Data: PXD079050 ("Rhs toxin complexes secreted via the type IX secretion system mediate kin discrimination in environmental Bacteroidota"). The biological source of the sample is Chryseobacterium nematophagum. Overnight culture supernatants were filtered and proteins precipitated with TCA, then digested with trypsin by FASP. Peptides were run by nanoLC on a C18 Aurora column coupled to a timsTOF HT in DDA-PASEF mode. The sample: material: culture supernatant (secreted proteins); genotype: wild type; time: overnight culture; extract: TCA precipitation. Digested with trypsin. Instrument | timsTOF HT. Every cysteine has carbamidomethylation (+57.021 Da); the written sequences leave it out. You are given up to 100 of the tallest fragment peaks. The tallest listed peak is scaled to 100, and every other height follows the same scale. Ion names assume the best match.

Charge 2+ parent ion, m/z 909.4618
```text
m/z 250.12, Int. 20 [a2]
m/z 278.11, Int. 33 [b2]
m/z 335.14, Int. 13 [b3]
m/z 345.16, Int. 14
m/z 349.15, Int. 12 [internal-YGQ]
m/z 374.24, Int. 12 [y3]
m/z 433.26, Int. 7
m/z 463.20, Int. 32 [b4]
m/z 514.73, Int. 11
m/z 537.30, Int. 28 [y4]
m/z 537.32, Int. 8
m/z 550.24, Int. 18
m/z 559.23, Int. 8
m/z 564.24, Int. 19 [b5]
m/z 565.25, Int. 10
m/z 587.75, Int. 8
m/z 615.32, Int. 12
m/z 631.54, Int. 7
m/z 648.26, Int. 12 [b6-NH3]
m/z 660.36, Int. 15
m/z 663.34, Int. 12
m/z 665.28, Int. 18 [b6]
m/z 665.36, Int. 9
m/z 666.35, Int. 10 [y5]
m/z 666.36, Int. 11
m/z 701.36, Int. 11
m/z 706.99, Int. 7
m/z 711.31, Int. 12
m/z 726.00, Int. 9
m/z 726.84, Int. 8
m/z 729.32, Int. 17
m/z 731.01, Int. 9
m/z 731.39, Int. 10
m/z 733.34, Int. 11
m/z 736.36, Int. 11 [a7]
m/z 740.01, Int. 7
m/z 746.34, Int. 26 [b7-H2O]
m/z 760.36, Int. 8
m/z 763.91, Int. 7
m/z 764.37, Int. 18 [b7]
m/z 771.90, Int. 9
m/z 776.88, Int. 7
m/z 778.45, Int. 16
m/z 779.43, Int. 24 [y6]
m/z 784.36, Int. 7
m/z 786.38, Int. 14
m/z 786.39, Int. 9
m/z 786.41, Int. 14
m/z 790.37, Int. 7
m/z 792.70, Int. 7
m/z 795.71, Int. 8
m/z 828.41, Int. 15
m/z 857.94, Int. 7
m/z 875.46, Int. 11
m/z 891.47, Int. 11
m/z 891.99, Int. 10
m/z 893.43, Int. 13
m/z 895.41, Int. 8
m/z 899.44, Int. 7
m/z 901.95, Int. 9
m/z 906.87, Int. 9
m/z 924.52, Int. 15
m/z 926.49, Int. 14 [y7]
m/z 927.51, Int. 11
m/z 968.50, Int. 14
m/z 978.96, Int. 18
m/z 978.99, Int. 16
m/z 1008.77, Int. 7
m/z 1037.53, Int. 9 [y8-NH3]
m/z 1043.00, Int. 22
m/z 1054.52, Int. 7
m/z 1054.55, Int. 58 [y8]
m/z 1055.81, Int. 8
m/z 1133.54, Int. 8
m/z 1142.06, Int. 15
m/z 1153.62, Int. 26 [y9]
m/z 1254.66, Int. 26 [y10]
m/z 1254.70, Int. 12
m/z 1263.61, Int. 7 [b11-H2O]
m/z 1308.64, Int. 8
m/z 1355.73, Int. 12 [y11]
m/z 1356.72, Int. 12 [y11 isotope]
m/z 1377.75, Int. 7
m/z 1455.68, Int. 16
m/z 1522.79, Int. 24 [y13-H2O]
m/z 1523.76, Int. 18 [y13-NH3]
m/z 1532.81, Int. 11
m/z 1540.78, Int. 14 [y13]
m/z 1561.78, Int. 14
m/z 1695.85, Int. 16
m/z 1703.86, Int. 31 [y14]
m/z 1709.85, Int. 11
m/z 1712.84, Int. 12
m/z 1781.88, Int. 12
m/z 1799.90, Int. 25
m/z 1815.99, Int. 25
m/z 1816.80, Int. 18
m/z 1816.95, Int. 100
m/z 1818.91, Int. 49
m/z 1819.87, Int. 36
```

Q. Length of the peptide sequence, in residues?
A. Its length is 15 residues.

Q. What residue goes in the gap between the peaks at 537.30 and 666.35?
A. gap=129.05; residue=glutamine (Q) with deamidation; residue mass=129.04

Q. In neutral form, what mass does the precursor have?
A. That works out to 1816.909 Da: (m/z − 1.00728) × 2.

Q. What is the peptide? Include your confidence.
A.
* NYGQTTVQFIQ(deam)YINK (confident)

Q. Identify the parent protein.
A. Uncharacterized protein (D1631_08865, A0A3M7TH98), residues 108 to 122.